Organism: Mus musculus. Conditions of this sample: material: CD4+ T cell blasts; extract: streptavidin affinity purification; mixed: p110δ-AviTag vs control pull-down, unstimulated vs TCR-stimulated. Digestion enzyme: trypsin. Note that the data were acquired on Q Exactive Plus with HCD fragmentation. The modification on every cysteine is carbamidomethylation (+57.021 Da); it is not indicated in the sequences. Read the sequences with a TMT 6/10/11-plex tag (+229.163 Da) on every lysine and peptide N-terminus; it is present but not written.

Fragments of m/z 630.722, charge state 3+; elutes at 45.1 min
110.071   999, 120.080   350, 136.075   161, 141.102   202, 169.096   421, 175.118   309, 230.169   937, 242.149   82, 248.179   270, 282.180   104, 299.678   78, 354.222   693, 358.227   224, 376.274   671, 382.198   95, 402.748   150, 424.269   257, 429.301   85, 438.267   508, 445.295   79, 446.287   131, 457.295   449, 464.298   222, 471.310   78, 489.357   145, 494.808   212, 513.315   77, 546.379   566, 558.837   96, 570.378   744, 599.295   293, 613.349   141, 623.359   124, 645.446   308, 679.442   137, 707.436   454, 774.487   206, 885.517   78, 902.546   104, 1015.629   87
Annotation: y1 376.274, y2 489.357, y3 546.379, y4 645.446, y5 774.487, y6 902.546, y7 1015.629, b1 358.227, b2 457.295, b3 570.378, b4 707.436, b4^2+ 354.222, b5^2+ 402.748, b6^2+ 438.267, b7^2+ 494.808, b8^2+ 558.837, b9^2+ 623.359, y6-NH3 885.517, a2 429.301, a4 679.442, internal-PA-CO 141.102, internal-PA 169.096, internal-LQ 242.149, internal-PAL 282.180, Imm-H 110.071, tag ion 230.169
Hits:
#1 QVIHPALQEVGLK (99%)
Modifications: only the fixed ones
Elemental formula: C81[13C]8H150N20[15N]2O22
Bond coverage: 12 of 12
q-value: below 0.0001
Organism: Mus musculus